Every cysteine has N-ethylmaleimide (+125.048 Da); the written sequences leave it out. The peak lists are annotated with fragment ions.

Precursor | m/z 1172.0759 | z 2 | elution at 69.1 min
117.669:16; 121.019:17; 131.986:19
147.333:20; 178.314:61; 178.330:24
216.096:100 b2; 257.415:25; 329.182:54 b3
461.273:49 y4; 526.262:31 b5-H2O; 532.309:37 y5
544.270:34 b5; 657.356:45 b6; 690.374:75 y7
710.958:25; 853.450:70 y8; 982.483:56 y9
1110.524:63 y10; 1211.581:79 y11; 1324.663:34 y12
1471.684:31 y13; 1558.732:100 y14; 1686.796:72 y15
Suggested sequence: SQISQLQSM(+15.99)LTQEYGTASNIK (confidence 99%)
Mods: oxidation on M9
Chemical formula: C98H163N27O37S
Mass error: -2.2 ppm
Cleavages seen: 14 of 20
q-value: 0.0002
Observed mass: 2342.137 Da
Order not fixed by the main ion series: S1-Q2, S4-Q5, G15-T16, S18-K21

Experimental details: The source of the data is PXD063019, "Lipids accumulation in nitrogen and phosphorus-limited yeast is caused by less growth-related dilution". The study covers Yarrowia lipolytica and Rhodotorula toruloides. Digestion enzyme: trypsin. Fragmentation type: HCD.